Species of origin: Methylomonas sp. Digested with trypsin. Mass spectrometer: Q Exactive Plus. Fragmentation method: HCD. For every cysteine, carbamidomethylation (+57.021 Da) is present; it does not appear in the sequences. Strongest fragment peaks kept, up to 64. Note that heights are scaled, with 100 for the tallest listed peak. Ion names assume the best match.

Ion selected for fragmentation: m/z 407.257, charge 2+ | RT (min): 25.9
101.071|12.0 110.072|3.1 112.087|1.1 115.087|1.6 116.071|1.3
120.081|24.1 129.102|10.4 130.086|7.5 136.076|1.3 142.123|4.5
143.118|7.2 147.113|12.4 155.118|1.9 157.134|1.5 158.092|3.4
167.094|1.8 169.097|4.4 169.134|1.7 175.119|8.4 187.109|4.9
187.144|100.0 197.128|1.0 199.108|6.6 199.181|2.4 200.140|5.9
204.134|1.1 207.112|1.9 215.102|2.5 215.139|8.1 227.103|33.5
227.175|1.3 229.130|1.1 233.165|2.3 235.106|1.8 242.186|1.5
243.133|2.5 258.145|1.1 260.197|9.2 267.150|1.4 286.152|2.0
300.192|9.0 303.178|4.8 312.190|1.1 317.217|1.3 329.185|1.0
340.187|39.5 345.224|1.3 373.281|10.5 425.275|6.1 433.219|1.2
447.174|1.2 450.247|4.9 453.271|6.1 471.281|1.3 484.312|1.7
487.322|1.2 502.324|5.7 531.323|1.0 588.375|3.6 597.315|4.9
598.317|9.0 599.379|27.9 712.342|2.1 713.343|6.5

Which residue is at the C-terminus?
K (lysine).

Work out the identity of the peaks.
129.102 = y1-H2O; 130.086 = y1-NH3; 147.113 = y1; 187.144 = a2; 197.128 = b2-H2O; 199.108 = PE-CO internal; 199.181 = LL-CO internal; 215.139 = b2; 227.103 = PE internal; 227.175 = LL internal; 242.186 = y2-H2O; 243.133 = EL internal; 260.197 = y2; 300.192 = y5^2; 312.190 = b3; 340.187 = LPE internal; 373.281 = y3; 453.271 = LPEL internal; 484.312 = y4-H2O; 502.324 = y4; 599.379 = y5

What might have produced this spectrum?
TLPELLK
Chance of being right: 0.90
Looks chimeric with: VDFFGAR (2+, m/z 406.21): 175.119 = y1; 215.102 = b2; 303.178 = y3; 450.247 = y4; 597.315 = y5; 712.342 = y6